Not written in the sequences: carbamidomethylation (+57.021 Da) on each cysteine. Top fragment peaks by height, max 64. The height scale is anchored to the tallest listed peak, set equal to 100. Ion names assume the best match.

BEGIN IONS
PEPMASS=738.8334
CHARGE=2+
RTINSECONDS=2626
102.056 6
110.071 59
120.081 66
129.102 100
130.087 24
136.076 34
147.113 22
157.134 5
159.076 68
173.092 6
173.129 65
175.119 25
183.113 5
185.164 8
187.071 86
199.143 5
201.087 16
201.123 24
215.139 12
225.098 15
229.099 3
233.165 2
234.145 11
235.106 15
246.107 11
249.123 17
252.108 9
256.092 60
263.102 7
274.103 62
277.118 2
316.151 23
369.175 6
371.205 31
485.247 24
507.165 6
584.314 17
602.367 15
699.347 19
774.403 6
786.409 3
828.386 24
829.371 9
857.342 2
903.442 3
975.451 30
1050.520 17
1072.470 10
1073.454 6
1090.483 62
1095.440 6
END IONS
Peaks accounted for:
y1 +K: 147.113
y2 +S: 234.145
y3 +H: 371.205
y4 +N: 485.247
y5 +V: 584.314
y6 +D: 699.347
y7 +E: 828.386
y8 +F: 975.451
y9 +D: 1090.483
b2 +DA: 187.071
b3 +S: 274.103
y1-H2O: 129.102
y1-NH3: 130.087
y9-H2O: 1072.470
y9-NH3: 1073.454
b3-H2O: 256.092
b4-H2O: 369.175
a2: 159.076
a3: 246.107
internal SI-CO: 173.129
internal SI-H2O: 183.113
internal SI: 201.123
internal HS: 225.098
internal DF-CO: 235.106
internal FE-CO: 249.123
internal NH: 252.108
internal DF: 263.102
internal FE: 277.118
internal SID: 316.151
immonium E: 102.056
immonium H: 110.071
immonium F: 120.081
Hits:
* DASIDFEDVNHSK, very strong
PTMs: none
Elemental formula: C62H93N17O25
Calculated mass: 1475.6529 Da
Intensity explained: 84%
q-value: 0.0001
Measured neutral mass: 1475.652 Da
Order not fixed by the main ion series: D1-A2

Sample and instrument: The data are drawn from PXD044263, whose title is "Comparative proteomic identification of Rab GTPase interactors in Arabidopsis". Source species: Arabidopsis thaliana. The study sought candidate interactors of post-Golgi Rab GTPases in Arabidopsis roots. GFP-tagged RAB-A5c, RAB-A2a and RAB-G3f were pulled down with anti-GFP beads from crosslinked microsomes, with untagged wild-type Col-0 plants as control, about three replicates per line. Interactor lists were ranked by comparing the proteomes. Digestion enzyme: trypsin. The experiment used Q Exactive as its mass spectrometer.